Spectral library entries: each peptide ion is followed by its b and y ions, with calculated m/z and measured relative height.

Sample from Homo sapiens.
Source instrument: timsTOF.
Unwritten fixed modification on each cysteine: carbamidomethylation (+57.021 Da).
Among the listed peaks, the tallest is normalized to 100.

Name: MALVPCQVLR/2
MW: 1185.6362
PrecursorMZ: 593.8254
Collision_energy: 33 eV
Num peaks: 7
316.169 72 b3
515.330 100 y4
772.413 72 y6
871.482 99 y7
984.566 75 y8
1012.532 51 b9
1055.603 37 y9

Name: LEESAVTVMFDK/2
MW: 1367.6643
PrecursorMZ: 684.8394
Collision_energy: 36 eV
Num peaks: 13
243.134 74 b2
372.177 59 b3
409.208 25 y3
459.209 40 b4
540.249 81 y4
639.317 100 y5
740.365 63 y6
839.433 36 y7
910.470 36 y8
960.471 15 b9
997.502 45 y9
1126.545 67 y10
1255.588 31 y11

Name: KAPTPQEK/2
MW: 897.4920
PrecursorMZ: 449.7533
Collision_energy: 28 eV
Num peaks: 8
276.155 33 y2
398.240 42 b4
501.267 35 y4
602.314 51 y5
623.351 45 b6
699.367 100 y6
752.394 48 b7
770.404 23 y7

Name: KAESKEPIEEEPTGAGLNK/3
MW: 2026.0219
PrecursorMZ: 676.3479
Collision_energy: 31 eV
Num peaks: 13
506.769 69 b9²⁺
544.309 44 b5
571.290 81 b10²⁺
635.812 100 b11²⁺
660.367 55 y7
673.352 49 b6
757.420 9 y8
806.415 54 y15²⁺
883.944 52 b17²⁺
886.463 9 y9
949.971 29 y18²⁺
1141.573 57 b10
1270.616 36 b11

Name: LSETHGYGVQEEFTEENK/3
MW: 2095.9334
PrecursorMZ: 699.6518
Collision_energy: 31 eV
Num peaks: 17
261.156 30 y2
384.182 76 y6²⁺
390.198 56 y3
513.225 27 y8²⁺
519.241 89 y4
536.757 36 b10²⁺
620.289 46 y5
665.799 100 b12²⁺
767.357 19 y6
788.357 30 b7
845.379 30 b8
884.395 38 y15²⁺
896.400 18 y7
944.447 56 b9
1025.442 10 y8
1072.506 18 b10
1330.591 27 b12

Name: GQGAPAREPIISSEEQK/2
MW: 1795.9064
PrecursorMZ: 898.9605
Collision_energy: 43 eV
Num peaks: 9
275.171 53 y2
533.257 47 y4
620.289 81 y5
707.321 58 y6
767.379 10 b8
977.516 47 b10
1030.542 46 y9
1090.600 58 b11
1483.775 100 y13

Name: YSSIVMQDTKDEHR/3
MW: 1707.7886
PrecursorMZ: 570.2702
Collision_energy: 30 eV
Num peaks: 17
312.178 24 y2
393.199 52 y6²⁺
441.220 44 y3
514.741 42 y8²⁺
556.247 38 y4
580.262 100 y9²⁺
629.796 26 y10²⁺
684.342 42 y5
686.338 63 y11²⁺
699.316 17 b12²⁺
729.854 52 y12²⁺
773.370 42 y13²⁺
785.390 22 y6
900.417 21 y7
1028.476 20 y8
1159.516 9 y9
1258.584 21 y10

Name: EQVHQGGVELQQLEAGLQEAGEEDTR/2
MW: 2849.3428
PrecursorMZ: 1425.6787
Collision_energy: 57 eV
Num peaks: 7
276.167 100 y2
622.294 58 b5
706.300 61 y6
777.337 65 y7
835.406 70 b8
1275.581 56 y12
1404.624 11 y13

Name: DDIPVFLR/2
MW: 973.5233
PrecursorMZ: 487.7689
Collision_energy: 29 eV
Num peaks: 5
231.061 41 b2
435.271 58 y3
534.340 42 y4
631.393 100 y5
859.504 26 y7

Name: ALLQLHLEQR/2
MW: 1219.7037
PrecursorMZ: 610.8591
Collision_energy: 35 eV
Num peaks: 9
426.271 68 b4
432.220 63 y3
539.355 65 b5
545.304 71 y4
676.414 85 b6
682.363 100 y5
795.447 90 y6
923.506 55 y7
1036.590 43 y8